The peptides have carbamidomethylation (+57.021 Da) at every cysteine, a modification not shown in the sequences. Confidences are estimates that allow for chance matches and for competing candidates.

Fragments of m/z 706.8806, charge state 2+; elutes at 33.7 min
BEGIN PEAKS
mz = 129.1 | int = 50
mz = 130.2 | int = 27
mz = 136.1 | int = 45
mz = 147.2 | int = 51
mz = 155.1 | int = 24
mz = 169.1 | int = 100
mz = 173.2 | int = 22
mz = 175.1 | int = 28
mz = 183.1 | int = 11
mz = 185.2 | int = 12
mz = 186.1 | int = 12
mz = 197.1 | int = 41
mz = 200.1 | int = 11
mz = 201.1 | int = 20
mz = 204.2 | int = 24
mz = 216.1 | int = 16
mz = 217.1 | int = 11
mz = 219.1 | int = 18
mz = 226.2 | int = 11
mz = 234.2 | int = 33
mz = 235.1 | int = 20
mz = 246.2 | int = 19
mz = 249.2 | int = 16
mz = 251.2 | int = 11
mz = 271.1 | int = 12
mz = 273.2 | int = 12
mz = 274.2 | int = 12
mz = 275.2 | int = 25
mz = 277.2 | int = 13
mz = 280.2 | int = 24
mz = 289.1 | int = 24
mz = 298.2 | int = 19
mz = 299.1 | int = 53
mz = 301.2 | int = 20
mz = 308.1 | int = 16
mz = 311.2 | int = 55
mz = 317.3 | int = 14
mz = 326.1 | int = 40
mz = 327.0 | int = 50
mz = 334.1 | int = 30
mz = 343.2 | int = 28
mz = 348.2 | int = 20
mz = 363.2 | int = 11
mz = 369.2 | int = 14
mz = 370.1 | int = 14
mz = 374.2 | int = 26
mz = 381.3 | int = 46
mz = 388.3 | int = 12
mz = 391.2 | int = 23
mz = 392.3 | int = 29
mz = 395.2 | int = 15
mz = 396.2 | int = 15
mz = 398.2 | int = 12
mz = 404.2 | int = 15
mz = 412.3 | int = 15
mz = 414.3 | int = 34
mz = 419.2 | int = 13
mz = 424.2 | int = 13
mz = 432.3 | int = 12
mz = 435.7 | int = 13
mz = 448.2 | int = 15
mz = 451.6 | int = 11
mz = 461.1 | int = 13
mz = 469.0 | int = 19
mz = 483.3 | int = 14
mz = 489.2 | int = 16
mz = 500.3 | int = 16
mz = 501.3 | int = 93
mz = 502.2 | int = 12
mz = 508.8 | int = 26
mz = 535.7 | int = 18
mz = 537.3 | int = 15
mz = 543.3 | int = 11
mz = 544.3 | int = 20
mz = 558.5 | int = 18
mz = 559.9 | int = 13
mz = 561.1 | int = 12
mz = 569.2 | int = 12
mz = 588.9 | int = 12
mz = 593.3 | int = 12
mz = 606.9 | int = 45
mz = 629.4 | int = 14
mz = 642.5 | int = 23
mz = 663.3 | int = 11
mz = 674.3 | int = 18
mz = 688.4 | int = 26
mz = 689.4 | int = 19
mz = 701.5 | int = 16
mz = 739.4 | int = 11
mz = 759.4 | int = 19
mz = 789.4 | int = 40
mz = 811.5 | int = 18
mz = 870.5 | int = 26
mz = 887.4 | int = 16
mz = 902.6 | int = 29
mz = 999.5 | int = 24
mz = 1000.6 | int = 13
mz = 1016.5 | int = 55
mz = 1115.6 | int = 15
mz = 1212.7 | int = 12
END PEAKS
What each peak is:
129.1  y1-H2O
147.2  y1
173.2  a2
183.1  b2-H2O
201.1  b2
204.2  y2
280.2  b3-H2O
298.2  b3
299.1  y3-H2O
317.3  y3
369.2  a4
395.2  y7(2+)
404.2  y4
483.3  a5 or y5-H2O
501.3  y5
502.2  y5+i
508.8  y9(2+)
558.5  y10(2+)
606.9  y11(2+)
629.4  y6
642.5  y12(2+)
789.4  y7
902.6  y8
1016.5  y9
1115.6  y10
1212.7  y11
ID: EAPVNLCKPSLGK (confident, 99%)
PTMs: only the fixed ones | Elemental formula: C61H105N17O19S | Calculated monoisotopic mass: 1411.7493 Da | Explained intensity: 32% | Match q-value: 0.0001 | Protein match: Microtubule-associated tumor suppressor 1 (MTUS1, Q9ULD2) | Protein positions: 469-481 | Species: Homo sapiens | Measured neutral mass: 1411.747 Da

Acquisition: Organism: Homo sapiens. Conditions of this sample: run type: fraction series; strain: HCCLM3; material: cultured cells; health: hepatocellular carcinoma; medium: DMEM with 10% fetal bovine serum; extract: whole-cell lysate tryptic peptides, high-pH reversed-phase fractionated; fraction: 4. The sample was digested using trypsin. Acquisition: HCD on Q Exactive HF. Fragments were measured at unit resolution, so match them within 0.5 m/z.